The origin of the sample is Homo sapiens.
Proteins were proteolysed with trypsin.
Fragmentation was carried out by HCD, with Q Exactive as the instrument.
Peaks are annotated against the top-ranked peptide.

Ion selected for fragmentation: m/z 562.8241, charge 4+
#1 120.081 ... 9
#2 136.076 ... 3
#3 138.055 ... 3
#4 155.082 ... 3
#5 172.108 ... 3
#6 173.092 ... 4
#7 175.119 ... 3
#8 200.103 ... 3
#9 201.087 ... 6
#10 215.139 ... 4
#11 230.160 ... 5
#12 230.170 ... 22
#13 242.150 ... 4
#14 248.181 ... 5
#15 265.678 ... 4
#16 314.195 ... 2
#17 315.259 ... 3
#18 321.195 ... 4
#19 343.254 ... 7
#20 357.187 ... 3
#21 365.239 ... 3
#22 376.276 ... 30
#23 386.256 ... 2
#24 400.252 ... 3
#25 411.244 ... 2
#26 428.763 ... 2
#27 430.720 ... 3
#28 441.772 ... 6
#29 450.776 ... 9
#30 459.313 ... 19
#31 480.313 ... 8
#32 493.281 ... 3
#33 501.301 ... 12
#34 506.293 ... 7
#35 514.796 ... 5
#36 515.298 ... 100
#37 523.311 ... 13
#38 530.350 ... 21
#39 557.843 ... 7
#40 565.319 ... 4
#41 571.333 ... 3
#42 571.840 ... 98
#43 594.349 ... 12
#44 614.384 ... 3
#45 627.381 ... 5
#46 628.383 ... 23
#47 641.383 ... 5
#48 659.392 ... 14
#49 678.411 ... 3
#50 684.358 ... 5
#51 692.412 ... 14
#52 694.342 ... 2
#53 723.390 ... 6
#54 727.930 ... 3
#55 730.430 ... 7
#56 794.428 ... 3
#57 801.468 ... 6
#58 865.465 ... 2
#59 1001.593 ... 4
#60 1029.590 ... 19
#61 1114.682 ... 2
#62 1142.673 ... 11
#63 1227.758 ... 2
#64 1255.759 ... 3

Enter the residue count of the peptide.
Its length is 17 residues.

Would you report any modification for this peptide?
Yes, the peptide is modified: a TMT 6/10/11-plex tag on the N-terminus, oxidation on M16 and a TMT 6/10/11-plex tag on K17.

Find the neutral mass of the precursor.
It is 2247.267 Da, since (m/z − 1.00728) × 4 gives that value.

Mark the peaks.
  376.28 y(1) +K[TMT6plex]
  523.31 y(2) +M[Oxidation]
  594.35 y(3) +A
  723.39 y(4) +E
  794.43 y(5) +A
  865.47 y(6) +A
  400.25 b(6)++
  450.78 b(7)++ +T
  1029.59 b(8) +E
  515.30 b(8)++
  1142.67 b(9) +L
  571.84 b(9)++
  1255.76 b(10) +I
  628.38 b(10)++
  692.41 b(11)++ +Q
  727.93 b(12)++ +A
  459.31 y(2)-CH4SO
  530.35 y(3)-CH4SO
  659.39 y(4)-CH4SO
  730.43 y(5)-CH4SO
  801.47 y(6)-CH4SO
  441.77 b(7)-H2O++
  1001.59 a(8)
  1114.68 a(9)
  1227.76 a(10)
  172.11 int. QA-CO
  173.09 int. AE-CO
  200.10 int. QA
  201.09 int. AE
  242.15 int. IQ
  230.17 intact tag

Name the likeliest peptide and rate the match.
[TMT6plex]-RVAGSVTELIQAAEAM[Oxidation]K[TMT6plex] (99%)

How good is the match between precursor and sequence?
Calculation gives m/z 562.8238, hence an error of +0.5 ppm.

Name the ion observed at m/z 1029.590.
The signal at m/z 1029.590 is annotated b(8): the first 8 residues (RVAGSVTE), charge 1+.

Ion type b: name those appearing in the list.
b6, b7, b8, b9, b10, b11 and b12.